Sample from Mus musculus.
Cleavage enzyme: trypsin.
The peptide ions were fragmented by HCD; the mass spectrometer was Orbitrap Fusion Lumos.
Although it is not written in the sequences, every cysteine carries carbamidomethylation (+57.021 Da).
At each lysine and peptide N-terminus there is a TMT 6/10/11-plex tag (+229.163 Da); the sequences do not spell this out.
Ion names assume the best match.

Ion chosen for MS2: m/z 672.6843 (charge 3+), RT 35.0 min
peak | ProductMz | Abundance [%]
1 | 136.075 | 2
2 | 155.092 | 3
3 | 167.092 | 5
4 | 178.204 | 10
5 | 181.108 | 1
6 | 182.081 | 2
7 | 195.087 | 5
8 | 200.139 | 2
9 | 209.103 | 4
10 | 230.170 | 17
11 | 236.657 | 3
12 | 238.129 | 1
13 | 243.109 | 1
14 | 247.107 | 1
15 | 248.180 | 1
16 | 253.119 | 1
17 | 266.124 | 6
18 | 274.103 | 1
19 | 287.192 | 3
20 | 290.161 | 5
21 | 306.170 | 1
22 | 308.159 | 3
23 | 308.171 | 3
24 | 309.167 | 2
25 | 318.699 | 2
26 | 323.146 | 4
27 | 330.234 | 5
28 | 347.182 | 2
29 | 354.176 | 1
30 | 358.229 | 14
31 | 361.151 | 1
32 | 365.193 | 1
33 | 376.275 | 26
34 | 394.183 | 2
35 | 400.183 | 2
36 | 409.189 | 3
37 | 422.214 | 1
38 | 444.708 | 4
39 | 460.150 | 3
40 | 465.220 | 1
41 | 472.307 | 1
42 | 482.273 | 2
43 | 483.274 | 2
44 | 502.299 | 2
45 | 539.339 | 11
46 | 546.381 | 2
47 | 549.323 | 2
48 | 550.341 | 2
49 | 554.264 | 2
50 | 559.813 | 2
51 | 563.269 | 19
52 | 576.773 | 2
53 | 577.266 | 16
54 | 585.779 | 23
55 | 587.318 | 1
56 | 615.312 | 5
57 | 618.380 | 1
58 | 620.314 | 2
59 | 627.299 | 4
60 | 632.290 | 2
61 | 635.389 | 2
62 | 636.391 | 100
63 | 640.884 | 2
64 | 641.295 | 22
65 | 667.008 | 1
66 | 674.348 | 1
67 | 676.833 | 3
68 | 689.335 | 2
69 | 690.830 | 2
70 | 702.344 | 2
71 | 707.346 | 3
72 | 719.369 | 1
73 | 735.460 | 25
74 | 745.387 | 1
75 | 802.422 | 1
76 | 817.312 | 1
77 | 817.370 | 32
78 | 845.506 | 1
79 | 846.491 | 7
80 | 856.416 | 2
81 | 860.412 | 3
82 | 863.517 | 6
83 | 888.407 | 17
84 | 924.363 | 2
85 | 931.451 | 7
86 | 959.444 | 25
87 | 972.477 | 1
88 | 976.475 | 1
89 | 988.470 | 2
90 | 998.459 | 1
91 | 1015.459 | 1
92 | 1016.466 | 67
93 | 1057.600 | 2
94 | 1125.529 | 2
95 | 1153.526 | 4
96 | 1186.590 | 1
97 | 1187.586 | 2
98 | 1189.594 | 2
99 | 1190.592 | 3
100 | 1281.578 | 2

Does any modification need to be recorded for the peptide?
The answer is no.

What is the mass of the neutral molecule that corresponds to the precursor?
It comes to 2015.031 Da, via (m/z − 1.00728) × 3.

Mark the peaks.
136.075 -> imm Y; 167.092 -> int(GH-CO); 195.087 -> int(GH); 230.170 -> intact tag; 238.129 -> int(HQ-CO); 266.124 -> int(HQ); 274.103 -> int(SDA); 287.192 -> b1; 318.699 -> y3²⁺; 323.146 -> int(GHQ); 330.234 -> a2; 358.229 -> b2; 365.193 -> int(HQV); 376.275 -> y1; 394.183 -> int(AGHQ); 422.214 -> int(GHQV); 460.150 -> int(PCSD); 539.339 -> y2; 577.266 -> b10²⁺; 587.318 -> a4; 615.312 -> b4; 618.380 -> y3-H2O; 632.290 -> b11-H2O²⁺; 636.391 -> y3; 641.295 -> b11²⁺; 667.008 -> parent-NH3³⁺; 674.348 -> a5; 690.830 -> b12²⁺; 702.344 -> b5; 735.460 -> y4; 817.370 -> b6; 846.491 -> y5-NH3; 860.412 -> a7; 863.517 -> y5; 888.407 -> b7; 931.451 -> a8; 959.444 -> b8; 988.470 -> a9; 998.459 -> b9-H2O; 1016.466 -> b9; 1057.600 -> y7; 1125.529 -> a10; 1153.526 -> b10; 1281.578 -> b11

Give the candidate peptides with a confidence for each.
GAPCSDAAGHQVPYK (99%)

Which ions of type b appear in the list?
b1, b2, b4, b5, b6, b7, b8, b9, b10, b11 and b12.

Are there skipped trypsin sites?
Zero missed sites.

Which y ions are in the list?
y1, y2, y3, y4, y5 and y7.